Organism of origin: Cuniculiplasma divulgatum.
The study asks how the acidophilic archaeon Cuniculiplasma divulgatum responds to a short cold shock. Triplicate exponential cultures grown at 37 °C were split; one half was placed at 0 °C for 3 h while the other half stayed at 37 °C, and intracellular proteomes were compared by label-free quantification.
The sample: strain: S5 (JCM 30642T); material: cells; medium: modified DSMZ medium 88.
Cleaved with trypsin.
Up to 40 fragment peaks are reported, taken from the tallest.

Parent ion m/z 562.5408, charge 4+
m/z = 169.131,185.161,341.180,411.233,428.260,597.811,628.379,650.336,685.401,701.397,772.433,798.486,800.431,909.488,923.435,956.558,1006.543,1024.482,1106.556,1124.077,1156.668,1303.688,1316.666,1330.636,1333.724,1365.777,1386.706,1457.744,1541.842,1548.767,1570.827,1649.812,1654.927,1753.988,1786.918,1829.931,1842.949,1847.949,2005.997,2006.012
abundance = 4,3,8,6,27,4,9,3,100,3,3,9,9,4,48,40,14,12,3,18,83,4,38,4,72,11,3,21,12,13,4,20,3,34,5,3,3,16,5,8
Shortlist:
  QIYGNTIASERPEHVLYEK - 90%
Modified residues: none
Theoretical neutral mass: 2246.1331 Da
Explained intensity: 8%
Backbone bonds with an ion: 6 of 18
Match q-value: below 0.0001
Protein: NAD-dependent aldehyde dehydrogenase (CPM_0623, A0A1N5TPY2)
Peak labels: 650.336 is y10++, 1124.077 is precursor++, 1386.706 is y11, 1457.744 is y12, 1570.827 is y13, 1842.949 is y16, 2005.997 is y17